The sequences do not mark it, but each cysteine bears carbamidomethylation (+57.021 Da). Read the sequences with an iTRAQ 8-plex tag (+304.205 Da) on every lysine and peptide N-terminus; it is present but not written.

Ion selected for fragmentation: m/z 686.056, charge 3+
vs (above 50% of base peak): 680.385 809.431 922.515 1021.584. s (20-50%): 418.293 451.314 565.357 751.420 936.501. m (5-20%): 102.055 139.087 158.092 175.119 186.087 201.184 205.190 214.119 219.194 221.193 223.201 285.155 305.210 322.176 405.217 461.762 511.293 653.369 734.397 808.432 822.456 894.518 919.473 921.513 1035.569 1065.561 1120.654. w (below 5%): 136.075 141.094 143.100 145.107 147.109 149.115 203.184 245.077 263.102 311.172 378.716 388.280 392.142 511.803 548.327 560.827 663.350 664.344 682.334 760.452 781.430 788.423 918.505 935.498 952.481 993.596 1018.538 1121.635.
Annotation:
mz,ion
922.515,b5+
809.431,b4+
1021.584,b6+
680.385,b3+
751.420,y4+
565.357,b2+
936.501,y6+
418.293,b1+
451.314,y1+
822.456,y5+
305.210,intact tag
214.119,internal VN
1035.569,y7+
1120.654,b7+
919.473,y6-NH3+
894.518,a5+
186.087,internal NA
102.055,imm E
158.092,internal NA-CO
285.155,internal VNA
734.397,y4-NH3+
245.077,internal DE
781.430,a4+
663.350,y3-NH3+
392.142,internal FDE
548.327,y2-NH3+
263.102,internal FD
1018.538,y7-NH3+
Top candidate: IFDEIVVNAADNK 99%
PTMs: only the fixed ones; Formula: C78[13C]14H150N22[15N]2O28; Matched intensity: 75%; Cleavages seen: 10 of 12; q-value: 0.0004; Organism: Phaeodactylum tricornutum

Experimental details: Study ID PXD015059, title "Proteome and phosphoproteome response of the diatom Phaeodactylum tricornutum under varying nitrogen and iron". The sample derives from Phaeodactylum tricornutum. Recorded for this sample: material: cells. Enzymatic digestion was performed using trypsin. MS used: LTQ Orbitrap Velos.